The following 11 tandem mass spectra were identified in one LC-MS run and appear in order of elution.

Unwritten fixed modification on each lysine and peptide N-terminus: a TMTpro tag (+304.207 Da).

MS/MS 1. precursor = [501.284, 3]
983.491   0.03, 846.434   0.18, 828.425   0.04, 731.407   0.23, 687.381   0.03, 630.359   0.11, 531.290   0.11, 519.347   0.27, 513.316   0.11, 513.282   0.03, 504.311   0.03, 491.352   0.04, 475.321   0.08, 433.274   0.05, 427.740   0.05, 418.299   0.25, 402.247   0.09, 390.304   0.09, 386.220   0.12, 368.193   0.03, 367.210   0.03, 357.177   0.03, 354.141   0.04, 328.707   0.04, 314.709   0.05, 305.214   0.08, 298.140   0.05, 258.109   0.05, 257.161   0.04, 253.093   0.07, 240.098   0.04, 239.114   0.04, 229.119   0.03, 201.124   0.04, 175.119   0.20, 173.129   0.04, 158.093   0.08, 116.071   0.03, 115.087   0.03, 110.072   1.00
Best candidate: LTHDTVEQVR, 0.99
PTMs: only the fixed ones
Intensity explained: 87%
Organism: Mus musculus
Peak identities:
m/z 110.072: H immonium
m/z 158.093: y1-NH3
m/z 173.129: TV-CO internal
m/z 175.119: y1
m/z 201.124: TV internal
m/z 229.119: VE internal
m/z 239.114: TH internal
m/z 240.098: EQ-H2O internal
m/z 253.093: HD internal
m/z 257.161: y2-NH3
m/z 258.109: EQ internal
m/z 305.214: whole tag
m/z 328.707: b3^2
m/z 354.141: THD internal
m/z 357.177: VEQ internal
m/z 386.220: b4^2
m/z 390.304: a1
m/z 402.247: y3
m/z 418.299: b1
m/z 427.740: b5-H2O^2
m/z 491.352: a2
m/z 513.282: y4-H2O
m/z 519.347: b2
m/z 531.290: y4
m/z 630.359: y5
m/z 731.407: y6
m/z 828.425: y7-H2O
m/z 846.434: y7
m/z 983.491: y8

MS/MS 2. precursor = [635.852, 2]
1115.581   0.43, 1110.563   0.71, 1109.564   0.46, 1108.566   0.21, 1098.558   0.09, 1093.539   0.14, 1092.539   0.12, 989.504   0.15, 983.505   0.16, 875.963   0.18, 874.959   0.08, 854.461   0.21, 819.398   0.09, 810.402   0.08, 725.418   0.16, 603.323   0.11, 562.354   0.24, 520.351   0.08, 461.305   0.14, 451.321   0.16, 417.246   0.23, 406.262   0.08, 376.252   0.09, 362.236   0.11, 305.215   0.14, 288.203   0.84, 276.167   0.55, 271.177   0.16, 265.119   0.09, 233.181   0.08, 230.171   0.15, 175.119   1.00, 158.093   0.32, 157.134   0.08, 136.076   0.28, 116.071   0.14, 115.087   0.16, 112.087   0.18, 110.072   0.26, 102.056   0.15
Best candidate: GVTYEELR, 0.99
PTMs: only the fixed ones
Intensity explained: 49%
Organism: Mus musculus
Peak identities:
m/z 102.056: E immonium
m/z 112.087: R-NH3 immonium
m/z 136.076: Y immonium
m/z 158.093: y1-NH3
m/z 175.119: y1
m/z 265.119: TY internal
m/z 271.177: y2-NH3
m/z 288.203: y2
m/z 305.215: whole tag
m/z 362.236: b1
m/z 417.246: y3
m/z 461.305: b2
m/z 562.354: b3
m/z 725.418: b4
m/z 810.402: y6
m/z 854.461: b5
m/z 983.505: b6

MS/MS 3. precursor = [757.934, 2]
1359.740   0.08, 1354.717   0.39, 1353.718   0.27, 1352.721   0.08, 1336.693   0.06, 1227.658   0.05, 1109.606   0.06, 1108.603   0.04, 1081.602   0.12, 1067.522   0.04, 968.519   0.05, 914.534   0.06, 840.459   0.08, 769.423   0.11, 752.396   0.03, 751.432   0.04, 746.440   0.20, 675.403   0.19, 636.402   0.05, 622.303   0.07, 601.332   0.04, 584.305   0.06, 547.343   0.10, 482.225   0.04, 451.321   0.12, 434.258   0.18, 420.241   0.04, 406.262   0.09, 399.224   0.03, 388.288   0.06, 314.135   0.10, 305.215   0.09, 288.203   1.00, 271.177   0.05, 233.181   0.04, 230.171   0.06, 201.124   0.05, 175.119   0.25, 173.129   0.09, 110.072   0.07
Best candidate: EIQAPAPTDIR, 0.99
PTMs: only the fixed ones
Intensity explained: 62%
Organism: Mus musculus
Peak identities:
m/z 175.119: y1
m/z 271.177: y2-NH3
m/z 288.203: y2
m/z 305.215: whole tag
m/z 314.135: PTD internal
m/z 406.262: a1
m/z 434.258: b1
m/z 482.225: PAPTD internal
m/z 547.343: b2
m/z 584.305: y5-NH3
m/z 601.332: y5
m/z 675.403: b3
m/z 746.440: b4
m/z 752.396: y7-NH3
m/z 769.423: y7
m/z 840.459: y8
m/z 914.534: b6
m/z 968.519: y9
m/z 1081.602: y10
m/z 1227.658: b9

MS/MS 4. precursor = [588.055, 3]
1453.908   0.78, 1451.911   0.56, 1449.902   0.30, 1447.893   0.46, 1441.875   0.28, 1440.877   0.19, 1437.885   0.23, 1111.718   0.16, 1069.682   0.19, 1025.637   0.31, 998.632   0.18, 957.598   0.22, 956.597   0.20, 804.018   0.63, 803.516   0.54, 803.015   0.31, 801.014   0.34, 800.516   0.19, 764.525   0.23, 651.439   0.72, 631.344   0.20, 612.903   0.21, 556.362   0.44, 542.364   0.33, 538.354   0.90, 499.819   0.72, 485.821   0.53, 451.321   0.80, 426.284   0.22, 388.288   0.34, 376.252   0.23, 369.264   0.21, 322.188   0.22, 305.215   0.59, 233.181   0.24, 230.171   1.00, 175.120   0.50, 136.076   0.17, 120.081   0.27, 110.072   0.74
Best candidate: KNFILSK, 0.99
PTMs: only the fixed ones
Intensity explained: 38%
Organism: Mus musculus
Peak identities:
m/z 120.081: F immonium
m/z 305.215: whole tag
m/z 369.264: b1^2
m/z 426.284: b2^2
m/z 451.321: y1
m/z 499.819: b3^2
m/z 538.354: y2
m/z 556.362: b4^2
m/z 612.903: b5^2
m/z 651.439: y3
m/z 764.525: y4
m/z 998.632: b3
m/z 1025.637: y6
m/z 1111.718: b4

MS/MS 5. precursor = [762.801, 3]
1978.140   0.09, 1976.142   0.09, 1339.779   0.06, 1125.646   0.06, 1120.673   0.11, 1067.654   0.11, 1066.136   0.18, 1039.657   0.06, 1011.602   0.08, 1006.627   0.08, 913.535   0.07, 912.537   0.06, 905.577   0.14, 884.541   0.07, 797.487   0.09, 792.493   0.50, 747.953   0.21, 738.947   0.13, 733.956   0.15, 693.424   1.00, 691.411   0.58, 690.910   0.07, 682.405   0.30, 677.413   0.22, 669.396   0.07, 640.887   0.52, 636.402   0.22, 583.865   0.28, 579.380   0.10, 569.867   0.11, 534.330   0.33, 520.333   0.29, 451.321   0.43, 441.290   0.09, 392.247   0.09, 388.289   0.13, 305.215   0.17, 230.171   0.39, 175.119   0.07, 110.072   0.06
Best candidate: SKGWVNTLVGGQK, 0.99
PTMs: only the fixed ones
Intensity explained: 70%
Organism: Mus musculus
Peak identities:
m/z 305.215: whole tag
m/z 392.247: b1
m/z 441.290: b3^2
m/z 451.321: y1
m/z 534.330: b4^2
m/z 579.380: y2
m/z 583.865: b5^2
m/z 636.402: y3
m/z 640.887: b6^2
m/z 682.405: b7-H2O^2
m/z 691.411: b7^2
m/z 693.424: y4
m/z 738.947: b8-H2O^2
m/z 747.953: b8^2
m/z 792.493: y5
m/z 797.487: b9^2
m/z 905.577: y6
m/z 1006.627: y7
m/z 1039.657: a4
m/z 1067.654: b4
m/z 1120.673: y8

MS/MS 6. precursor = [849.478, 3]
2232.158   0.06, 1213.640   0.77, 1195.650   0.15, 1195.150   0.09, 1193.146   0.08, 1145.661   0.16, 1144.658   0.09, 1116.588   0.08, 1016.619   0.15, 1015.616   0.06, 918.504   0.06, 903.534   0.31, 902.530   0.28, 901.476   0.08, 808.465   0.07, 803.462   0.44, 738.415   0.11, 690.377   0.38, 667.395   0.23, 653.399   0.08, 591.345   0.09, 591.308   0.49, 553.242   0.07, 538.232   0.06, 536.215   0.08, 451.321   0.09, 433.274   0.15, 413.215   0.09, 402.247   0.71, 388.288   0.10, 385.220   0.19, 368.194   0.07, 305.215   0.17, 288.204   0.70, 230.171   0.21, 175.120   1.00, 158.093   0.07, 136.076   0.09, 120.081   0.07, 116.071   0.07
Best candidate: QGTFYKPGGYYLFLQR, 0.90
PTMs: only the fixed ones
Intensity explained: 36%
Peak identities:
m/z 120.081: F immonium
m/z 136.076: Y immonium
m/z 158.093: y1-NH3
m/z 175.120: y1
m/z 305.215: whole tag
m/z 433.274: b1
m/z 538.232: PGGYY internal
m/z 591.345: b3
m/z 667.395: b6^2
m/z 738.415: b4
m/z 901.476: b5
m/z 1116.588: y9
m/z 1213.640: y10

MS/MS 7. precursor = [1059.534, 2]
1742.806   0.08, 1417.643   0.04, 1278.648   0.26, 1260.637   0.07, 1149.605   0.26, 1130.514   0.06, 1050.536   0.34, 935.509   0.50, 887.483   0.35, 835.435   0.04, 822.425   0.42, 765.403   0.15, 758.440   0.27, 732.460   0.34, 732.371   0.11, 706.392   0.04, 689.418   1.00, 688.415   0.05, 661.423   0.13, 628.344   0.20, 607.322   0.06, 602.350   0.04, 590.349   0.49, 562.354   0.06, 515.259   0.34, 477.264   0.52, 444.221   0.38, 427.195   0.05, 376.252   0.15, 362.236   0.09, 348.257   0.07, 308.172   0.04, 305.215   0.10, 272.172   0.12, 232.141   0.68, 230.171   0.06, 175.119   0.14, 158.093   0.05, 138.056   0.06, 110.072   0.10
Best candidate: APEVTWGPEDEELWR, 0.90
PTMs: only the fixed ones
Intensity explained: 10%
Organism: Mus musculus
Peak identities:
m/z 158.093: y1-NH3
m/z 175.119: y1
m/z 305.215: whole tag
m/z 348.257: a1
m/z 376.252: b1
m/z 602.350: b3
m/z 732.371: y5
m/z 1130.514: y9
m/z 1417.643: y11
m/z 1742.806: y14

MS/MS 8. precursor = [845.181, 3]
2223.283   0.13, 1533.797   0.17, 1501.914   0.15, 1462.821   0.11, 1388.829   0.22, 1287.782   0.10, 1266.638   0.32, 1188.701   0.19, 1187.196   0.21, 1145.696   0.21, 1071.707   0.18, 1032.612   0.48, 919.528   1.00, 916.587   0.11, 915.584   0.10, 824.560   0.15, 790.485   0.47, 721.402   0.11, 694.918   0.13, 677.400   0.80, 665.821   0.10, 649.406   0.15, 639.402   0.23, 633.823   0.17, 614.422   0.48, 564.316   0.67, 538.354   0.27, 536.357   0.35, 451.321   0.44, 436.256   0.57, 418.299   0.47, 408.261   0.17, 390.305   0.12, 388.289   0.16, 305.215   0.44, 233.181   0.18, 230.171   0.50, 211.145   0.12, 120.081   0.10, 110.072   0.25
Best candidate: MQLLEIITTDKTSK, 0.99
PTMs: only the fixed ones
Intensity explained: 63%
Organism: Mus musculus
Peak identities:
m/z 305.215: whole tag
m/z 408.261: a1
m/z 436.256: b1
m/z 451.321: y1
m/z 536.357: y4^2
m/z 538.354: y2
m/z 564.316: b2
m/z 639.402: y3
m/z 649.406: a3
m/z 677.400: b3
m/z 694.918: y7^2
m/z 790.485: b4
m/z 919.528: b5
m/z 1032.612: b6
m/z 1071.707: y4
m/z 1145.696: b7
m/z 1287.782: y6
m/z 1388.829: y7
m/z 1462.821: b10
m/z 1501.914: y8

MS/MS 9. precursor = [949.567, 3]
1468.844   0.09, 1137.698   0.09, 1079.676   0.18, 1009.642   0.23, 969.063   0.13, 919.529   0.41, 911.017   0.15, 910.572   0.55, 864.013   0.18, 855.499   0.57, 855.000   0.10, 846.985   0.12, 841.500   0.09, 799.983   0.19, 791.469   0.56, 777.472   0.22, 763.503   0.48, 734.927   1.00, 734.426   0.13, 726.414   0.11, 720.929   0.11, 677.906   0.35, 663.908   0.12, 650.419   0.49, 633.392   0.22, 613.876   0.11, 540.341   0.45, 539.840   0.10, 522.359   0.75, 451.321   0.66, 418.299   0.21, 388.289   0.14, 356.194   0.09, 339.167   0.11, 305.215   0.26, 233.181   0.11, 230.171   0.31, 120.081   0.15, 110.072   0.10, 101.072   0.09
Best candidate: IKNDFQNLQQVFLQAK, 0.99
PTMs: only the fixed ones
Intensity explained: 79%
Organism: Mus musculus
Peak identities:
m/z 101.072: Q immonium
m/z 120.081: F immonium
m/z 305.215: whole tag
m/z 356.194: QNL internal
m/z 418.299: b1
m/z 451.321: y1
m/z 522.359: y2
m/z 540.341: b4^2
m/z 613.876: b5^2
m/z 650.419: y3
m/z 677.906: b6^2
m/z 726.414: b7-NH3^2
m/z 734.927: b7^2
m/z 763.503: y4
m/z 791.469: b8^2
m/z 846.985: b9-NH3^2
m/z 855.499: b9^2
m/z 910.572: y5
m/z 911.017: b10-NH3^2
m/z 919.529: b10^2
m/z 969.063: b11^2
m/z 1009.642: y6
m/z 1079.676: b4
m/z 1137.698: y7
m/z 1468.844: b7

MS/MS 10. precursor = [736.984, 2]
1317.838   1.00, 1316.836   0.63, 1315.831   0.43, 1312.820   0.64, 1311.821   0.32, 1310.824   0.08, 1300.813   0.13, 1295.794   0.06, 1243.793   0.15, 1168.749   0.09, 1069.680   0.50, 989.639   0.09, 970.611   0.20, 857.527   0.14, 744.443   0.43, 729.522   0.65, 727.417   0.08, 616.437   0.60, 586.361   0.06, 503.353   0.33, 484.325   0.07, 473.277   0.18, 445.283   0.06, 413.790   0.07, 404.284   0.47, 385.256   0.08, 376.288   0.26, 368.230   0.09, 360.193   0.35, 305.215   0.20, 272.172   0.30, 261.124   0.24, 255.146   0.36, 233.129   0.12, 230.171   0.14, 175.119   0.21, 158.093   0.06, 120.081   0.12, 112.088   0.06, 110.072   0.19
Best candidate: VVLIPYVLPR, 0.99
PTMs: only the fixed ones
Intensity explained: 59%
Organism: Mus musculus
Peak identities:
m/z 112.088: R-NH3 immonium
m/z 158.093: y1-NH3
m/z 175.119: y1
m/z 233.129: PY-CO internal
m/z 255.146: y2-NH3
m/z 261.124: PY internal
m/z 272.172: y2
m/z 305.215: whole tag
m/z 360.193: PYV internal
m/z 368.230: y3-NH3
m/z 376.288: a1
m/z 385.256: y3
m/z 404.284: b1
m/z 473.277: IPYV internal
m/z 484.325: y4
m/z 503.353: b2
m/z 616.437: b3
m/z 727.417: y6-NH3
m/z 729.522: b4
m/z 744.443: y6
m/z 857.527: y7
m/z 970.611: y8
m/z 989.639: b6
m/z 1069.680: y9

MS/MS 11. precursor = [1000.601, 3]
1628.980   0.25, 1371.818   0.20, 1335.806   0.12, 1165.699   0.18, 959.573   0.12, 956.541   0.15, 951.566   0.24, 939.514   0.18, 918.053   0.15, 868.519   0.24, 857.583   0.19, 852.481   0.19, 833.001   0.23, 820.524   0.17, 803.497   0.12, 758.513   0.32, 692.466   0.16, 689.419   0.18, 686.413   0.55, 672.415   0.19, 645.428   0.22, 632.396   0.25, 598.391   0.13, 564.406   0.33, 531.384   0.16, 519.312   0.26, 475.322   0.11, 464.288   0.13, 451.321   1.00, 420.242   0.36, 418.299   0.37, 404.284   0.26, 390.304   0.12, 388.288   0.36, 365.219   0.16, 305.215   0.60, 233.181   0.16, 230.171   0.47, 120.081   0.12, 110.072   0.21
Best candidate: DVLGYSKPPVAVTLMQQLK, 0.99
PTMs: only the fixed ones
Intensity explained: 64%
Organism: Mus musculus
Peak identities:
m/z 305.215: whole tag
m/z 365.219: PPVA internal
m/z 420.242: b1
m/z 451.321: y1
m/z 464.288: PPVAV internal
m/z 519.312: b2
m/z 564.406: y2
m/z 632.396: b3
m/z 686.413: b7^2
m/z 689.419: b4
m/z 692.466: y3
m/z 803.497: y4-NH3
m/z 820.524: y4
m/z 833.001: b10^2
m/z 852.481: b5
m/z 868.519: b11^2
m/z 918.053: b12^2
m/z 939.514: b6
m/z 951.566: y5
m/z 959.573: b13-H2O^2
m/z 1165.699: y7
m/z 1335.806: y9
m/z 1371.818: b7
m/z 1628.980: y12

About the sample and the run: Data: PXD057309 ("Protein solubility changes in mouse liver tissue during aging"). Species of origin: Mus musculus. The study examines how protein solubility changes in mouse liver with age, profiling soluble and insoluble (insolubilome) protein fractions. Liver tissue fractions from mice of different ages were TMT 18-plex labelled, pooled and fractionated, so each run holds all conditions. Experimental condition: run type: fraction series; material: liver; fraction: 22. Proteins were proteolysed with trypsin. Recorded with HCD fragmentation (instrument: Orbitrap Exploris 480).